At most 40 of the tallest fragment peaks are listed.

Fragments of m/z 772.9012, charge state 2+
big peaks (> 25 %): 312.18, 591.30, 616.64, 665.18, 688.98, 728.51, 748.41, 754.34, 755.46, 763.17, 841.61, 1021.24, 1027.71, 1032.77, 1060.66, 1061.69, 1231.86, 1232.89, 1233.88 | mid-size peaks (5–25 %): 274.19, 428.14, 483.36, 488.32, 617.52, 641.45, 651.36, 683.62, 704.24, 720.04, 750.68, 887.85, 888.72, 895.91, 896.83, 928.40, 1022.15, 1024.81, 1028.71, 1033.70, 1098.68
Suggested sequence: TAIKQVEASVANNEA - fairly high
Chemical formula: C64H109N19O25
Error: +2.4 ppm
Share of listed intensity explained: 15%
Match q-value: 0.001
Taxon: Bacillus subtilis
Precursor neutral mass: 1543.788 Da
Cleavage: one end was not made by the enzyme
Stretches of unproven order: T1-V6, E7-A8, N12-E14
Interpreted peaks:
- b6, 641.45
- y7, 704.24
- b14(2+), 728.51
- b8, 841.61
- b9, 928.40
- b10, 1027.71
- b10 isotope, 1028.71
- b11, 1098.68

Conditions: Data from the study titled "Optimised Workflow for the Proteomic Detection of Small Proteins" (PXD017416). The sample material stems from Bacillus subtilis subsp. subtilis str. 168. The sample: strain: 168 trp+; material: cells (intracellular proteins); extract: Arg-C digest; method: LTQ Orbitrap Elite, CID. The spectra were recorded with CID fragmentation. The fragment scans are low resolution (about ±0.5 m/z).